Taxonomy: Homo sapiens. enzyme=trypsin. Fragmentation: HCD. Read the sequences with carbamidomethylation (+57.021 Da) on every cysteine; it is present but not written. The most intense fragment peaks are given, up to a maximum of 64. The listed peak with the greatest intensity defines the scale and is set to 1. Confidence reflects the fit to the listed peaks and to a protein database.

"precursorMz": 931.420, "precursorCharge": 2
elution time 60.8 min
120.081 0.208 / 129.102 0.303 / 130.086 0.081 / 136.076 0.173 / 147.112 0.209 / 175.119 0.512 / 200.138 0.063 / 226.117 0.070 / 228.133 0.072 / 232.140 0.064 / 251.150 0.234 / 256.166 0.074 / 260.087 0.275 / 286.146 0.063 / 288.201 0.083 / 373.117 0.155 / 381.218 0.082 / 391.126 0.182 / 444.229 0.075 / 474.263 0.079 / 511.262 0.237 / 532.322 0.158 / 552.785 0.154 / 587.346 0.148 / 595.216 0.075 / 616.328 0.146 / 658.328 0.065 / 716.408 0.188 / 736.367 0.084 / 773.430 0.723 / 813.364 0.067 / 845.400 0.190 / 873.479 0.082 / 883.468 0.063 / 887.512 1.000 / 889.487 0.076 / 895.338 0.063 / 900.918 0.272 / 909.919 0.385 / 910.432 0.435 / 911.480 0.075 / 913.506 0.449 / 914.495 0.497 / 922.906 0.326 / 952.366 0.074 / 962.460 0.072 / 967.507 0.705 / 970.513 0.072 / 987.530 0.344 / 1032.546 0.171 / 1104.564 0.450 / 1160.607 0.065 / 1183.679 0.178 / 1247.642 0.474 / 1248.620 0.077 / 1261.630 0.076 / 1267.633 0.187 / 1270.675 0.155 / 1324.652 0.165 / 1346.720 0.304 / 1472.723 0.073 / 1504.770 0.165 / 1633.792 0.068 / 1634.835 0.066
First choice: [Carbamyl]-ESMFGYHGHGPSPFLR (prob. 99%)
PTMs: carbamylation on the N-terminus
Calculated mass: 1860.8366 Da
Explained intensity: 40%
Protein: DNA polymerase delta catalytic subunit (POLD1, P28340)
Location: 196-211
Assigned peaks: 773.430: y(7), 967.507: y(9), 175.119: y(1), 1104.564: y(10), 922.906: prec-NH3++, 260.087: b(2), 120.081: immonium F, 845.400: y(15)++, 716.408: y(6), 1267.633: y(11), 391.126: b(3), 136.076: immonium Y, 1324.652: y(12), 532.322: y(4), 373.117: b(3)-H2O, 552.785: y(10)++, 736.367: y(13)++, 288.201: y(2), 595.216: b(5), 952.366: b(8), 895.338: b(7)